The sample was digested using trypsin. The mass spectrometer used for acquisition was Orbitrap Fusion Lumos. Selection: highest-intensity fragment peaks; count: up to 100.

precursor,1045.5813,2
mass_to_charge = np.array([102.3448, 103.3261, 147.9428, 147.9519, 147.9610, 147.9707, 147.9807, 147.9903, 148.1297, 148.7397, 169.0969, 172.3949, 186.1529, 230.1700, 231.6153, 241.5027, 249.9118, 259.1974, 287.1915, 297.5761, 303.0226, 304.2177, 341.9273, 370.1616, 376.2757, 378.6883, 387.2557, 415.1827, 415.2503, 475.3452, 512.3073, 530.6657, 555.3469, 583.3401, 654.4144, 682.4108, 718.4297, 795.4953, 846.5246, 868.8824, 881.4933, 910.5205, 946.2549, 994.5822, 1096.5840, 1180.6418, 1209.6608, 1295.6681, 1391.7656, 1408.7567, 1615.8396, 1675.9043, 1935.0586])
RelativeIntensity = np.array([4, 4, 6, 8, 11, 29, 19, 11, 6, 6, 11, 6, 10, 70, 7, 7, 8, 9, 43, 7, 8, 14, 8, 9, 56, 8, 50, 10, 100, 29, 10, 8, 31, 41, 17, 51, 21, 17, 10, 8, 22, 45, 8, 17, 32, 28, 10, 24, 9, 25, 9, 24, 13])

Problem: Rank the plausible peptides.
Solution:
* [+229.1629]-GQPAVIDGELYNEVK[+229.1629] (confidence 0.99)

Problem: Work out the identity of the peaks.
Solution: y1 376.28 | y2 475.35 | y4 718.43 | y5 881.49 | y6 994.58 | y8 1180.64 | y9 1295.67 | y10 1408.76 | y13 1675.90 | b1 287.19 | b2 415.25 | b3 512.31 | b4 583.34 | b5 682.41 | b6 795.50 | b7 910.52 | b9 1096.58 | b10 1209.66 | a1 259.20 | a2 387.26 | a4 555.35 | a5 654.41 | int PA 169.10 | int IDGE 415.18 | tag ion 230.17

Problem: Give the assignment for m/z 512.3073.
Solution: For m/z 512.3073, the assignment is b3: the first 3 residues (GQP), charge 1+.

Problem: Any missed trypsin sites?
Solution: There are none.

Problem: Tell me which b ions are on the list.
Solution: b1, b2, b3, b4, b5, b6, b7, b9 and b10.

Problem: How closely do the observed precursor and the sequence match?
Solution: Theory gives m/z 1045.5803; the error is then +0.9 ppm.